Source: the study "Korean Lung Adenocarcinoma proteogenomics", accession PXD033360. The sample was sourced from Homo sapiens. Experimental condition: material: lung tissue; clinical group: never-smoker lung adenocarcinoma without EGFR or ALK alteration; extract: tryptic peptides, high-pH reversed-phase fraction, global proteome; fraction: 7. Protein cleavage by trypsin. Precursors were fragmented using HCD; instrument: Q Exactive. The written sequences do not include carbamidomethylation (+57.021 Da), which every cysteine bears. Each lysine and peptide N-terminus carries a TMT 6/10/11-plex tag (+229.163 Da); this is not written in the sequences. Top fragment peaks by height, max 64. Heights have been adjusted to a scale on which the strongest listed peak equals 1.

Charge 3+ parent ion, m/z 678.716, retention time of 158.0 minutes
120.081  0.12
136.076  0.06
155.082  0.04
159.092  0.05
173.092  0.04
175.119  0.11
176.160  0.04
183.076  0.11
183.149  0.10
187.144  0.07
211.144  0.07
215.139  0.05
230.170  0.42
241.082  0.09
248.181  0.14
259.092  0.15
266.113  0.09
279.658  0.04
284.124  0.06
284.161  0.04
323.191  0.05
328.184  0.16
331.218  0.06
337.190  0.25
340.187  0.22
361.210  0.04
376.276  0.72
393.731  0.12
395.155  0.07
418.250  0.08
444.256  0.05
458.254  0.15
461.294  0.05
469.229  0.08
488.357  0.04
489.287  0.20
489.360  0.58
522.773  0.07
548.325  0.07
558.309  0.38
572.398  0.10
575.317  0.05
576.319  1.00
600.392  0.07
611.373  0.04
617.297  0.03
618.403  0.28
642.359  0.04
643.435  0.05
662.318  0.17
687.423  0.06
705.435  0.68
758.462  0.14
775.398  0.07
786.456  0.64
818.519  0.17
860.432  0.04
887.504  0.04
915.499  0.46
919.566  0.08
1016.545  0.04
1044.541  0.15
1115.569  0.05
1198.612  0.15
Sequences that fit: {"TSASPLEEATLSELK": 0.99}
PTMs: only the fixed ones | Formula: C83[13C]8H154N18[15N]2O31 | Calculated mass: 2033.1298 Da | Explained intensity: 75% | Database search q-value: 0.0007 | Measured neutral mass: 2033.126 Da | Specificity: one end was not made by the enzyme
Identified fragments:
155.082  int(AT-H2O)
173.092  int(AT)
183.149  int(PL-CO)
187.144  int(TL-CO)
211.144  int(PL)
215.139  int(TL)
230.170  cleaved tag
241.082  int(EE-H2O)
259.092  int(EE)
331.218  b1
340.187  int(PLE)
376.276  y1
418.250  b2
461.294  a3
469.229  int(PLEE)
489.287  b3
489.360  y2
548.325  a4
558.309  b4-H2O
576.319  b4
600.392  y3-H2O
618.403  y3
687.423  y4-H2O
705.435  y4
758.462  a6
786.456  b6
818.519  y5
887.504  a7
915.499  b7
919.566  y6
1016.545  a8
1044.541  b8
1115.569  b9
1198.612  b10-H2O